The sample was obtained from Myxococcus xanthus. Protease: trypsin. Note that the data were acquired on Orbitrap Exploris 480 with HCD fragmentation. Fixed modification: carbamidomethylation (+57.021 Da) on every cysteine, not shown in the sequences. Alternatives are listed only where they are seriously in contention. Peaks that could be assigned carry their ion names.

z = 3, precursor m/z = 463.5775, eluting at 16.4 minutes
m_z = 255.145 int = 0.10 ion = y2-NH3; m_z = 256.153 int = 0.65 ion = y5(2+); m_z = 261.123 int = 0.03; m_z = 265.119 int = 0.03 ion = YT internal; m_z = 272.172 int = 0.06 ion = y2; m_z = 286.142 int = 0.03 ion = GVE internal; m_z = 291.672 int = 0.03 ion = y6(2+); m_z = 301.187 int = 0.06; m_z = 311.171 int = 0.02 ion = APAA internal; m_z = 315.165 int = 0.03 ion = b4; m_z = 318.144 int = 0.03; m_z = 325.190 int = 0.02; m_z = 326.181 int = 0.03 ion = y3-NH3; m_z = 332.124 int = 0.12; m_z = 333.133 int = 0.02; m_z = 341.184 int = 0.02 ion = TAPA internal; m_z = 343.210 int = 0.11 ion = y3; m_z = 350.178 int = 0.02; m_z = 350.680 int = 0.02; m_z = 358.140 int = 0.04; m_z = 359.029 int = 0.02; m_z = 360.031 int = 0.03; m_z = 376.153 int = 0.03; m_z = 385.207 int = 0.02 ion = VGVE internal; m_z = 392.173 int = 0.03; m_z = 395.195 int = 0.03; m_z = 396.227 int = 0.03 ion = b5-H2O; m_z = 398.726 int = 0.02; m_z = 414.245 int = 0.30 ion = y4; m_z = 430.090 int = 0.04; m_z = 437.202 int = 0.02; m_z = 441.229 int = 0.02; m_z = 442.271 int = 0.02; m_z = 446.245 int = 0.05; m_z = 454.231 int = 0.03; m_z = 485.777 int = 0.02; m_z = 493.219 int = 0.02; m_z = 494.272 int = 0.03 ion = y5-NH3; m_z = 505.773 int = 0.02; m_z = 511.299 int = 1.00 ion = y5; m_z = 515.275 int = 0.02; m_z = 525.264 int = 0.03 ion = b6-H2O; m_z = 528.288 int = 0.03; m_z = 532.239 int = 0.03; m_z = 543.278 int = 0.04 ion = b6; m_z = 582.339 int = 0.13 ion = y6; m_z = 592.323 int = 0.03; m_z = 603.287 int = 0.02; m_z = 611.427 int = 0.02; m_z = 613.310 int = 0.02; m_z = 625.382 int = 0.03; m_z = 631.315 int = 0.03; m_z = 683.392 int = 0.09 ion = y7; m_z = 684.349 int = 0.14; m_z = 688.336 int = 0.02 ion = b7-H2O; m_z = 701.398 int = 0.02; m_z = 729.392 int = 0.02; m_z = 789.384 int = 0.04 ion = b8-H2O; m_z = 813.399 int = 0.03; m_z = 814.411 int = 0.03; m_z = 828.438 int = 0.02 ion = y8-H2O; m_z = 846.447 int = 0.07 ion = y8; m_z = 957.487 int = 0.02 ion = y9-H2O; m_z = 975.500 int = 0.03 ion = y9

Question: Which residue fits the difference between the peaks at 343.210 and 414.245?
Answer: Here the gap is 71.035, a match for alanine (A) with its residue mass of 71.037.

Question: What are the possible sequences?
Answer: ASVGVEYTAPAAPR (very strong)

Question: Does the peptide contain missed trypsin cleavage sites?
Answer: The peptide contains none.

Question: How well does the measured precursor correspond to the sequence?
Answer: m/z (calc) = 463.5771; error = +0.8 ppm.

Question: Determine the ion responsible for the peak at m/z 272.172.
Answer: mz=272.172; ion=y2; description=the last 2 residues (PR), charge 1+